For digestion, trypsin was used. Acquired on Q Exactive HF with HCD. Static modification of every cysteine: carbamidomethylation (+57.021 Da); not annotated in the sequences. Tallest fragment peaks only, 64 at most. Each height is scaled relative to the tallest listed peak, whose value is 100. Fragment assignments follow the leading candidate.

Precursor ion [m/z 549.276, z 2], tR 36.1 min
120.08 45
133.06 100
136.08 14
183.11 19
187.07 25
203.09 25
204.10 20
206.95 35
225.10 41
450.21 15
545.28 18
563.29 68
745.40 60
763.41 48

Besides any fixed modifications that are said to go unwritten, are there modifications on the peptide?
No modifications to list.

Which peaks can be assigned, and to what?
133.06: y1 +N, 204.10: y2 +A, 225.10: b2 +HS, 450.21: b5 +APG, 563.29: b6 +L, 763.41: b8 +LS, 187.07: y2-NH3, 545.28: b6-H2O, 745.40: b8-H2O, 203.09: internal MA

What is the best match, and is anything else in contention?
HSAPGLLSMAN
Confidence: 99%
Runners-up: none found

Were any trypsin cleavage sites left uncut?
Zero missed sites.

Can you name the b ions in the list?
b2, b5, b6 and b8.

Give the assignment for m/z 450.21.
mz=450.21; ion=b5; description=the first 5 residues (HSAPG), charge 1+